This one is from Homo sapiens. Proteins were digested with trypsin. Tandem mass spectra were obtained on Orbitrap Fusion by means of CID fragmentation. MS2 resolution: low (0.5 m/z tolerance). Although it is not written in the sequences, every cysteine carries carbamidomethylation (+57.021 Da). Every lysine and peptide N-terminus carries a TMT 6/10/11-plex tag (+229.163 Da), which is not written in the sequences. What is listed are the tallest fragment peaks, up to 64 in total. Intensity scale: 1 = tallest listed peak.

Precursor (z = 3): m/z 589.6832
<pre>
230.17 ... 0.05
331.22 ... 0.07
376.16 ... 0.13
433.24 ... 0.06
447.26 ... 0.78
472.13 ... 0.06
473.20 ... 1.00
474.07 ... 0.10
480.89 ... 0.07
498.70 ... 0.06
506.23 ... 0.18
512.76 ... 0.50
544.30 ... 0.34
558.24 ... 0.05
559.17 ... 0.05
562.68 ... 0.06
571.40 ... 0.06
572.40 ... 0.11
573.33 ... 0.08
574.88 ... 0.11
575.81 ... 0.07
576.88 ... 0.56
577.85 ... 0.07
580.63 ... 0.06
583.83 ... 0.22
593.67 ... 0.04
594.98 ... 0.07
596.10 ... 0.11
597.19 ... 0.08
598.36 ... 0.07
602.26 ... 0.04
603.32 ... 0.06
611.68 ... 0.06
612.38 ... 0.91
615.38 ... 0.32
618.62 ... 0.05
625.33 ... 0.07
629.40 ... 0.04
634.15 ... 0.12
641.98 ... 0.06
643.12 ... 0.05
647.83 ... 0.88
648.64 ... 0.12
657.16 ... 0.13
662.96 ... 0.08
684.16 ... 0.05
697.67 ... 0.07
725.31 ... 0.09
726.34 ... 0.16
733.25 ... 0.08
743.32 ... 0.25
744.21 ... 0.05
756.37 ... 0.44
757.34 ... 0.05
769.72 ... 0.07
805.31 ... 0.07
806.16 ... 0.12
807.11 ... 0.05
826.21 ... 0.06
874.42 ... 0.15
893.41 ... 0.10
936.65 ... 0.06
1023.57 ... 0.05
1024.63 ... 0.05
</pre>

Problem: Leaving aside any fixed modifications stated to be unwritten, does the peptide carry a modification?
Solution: None to report.

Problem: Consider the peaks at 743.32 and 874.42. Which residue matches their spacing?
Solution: Observed 131.10, residue mass 131.04, matched to methionine (M).

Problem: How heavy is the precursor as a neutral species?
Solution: 1766.028 Da, which is the difference m/z − 1.00728 multiplied by 3.

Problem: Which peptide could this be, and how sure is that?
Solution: AVSGIVHMQAAPK
Assignment confidence: 99%
Other candidates: none close

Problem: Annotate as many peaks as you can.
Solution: y_1+ 376.16, y_2+ 473.20, y_3+ 544.30, y_4+ 615.38, y_5+ 743.32, y_6+ 874.42, y_7++ 506.23, b_6+ 756.37, b_7+ 893.41, b_7++ 447.26, b_8++ 512.76, b_9++ 576.88, b_11++ 647.83, y_5-NH3+ 726.34, y_9++ or b_10++ 612.38, precursor-H2O+++ 583.83, y_2+ isotope 474.07, y_5+ isotope 744.21, b_6+ isotope 757.34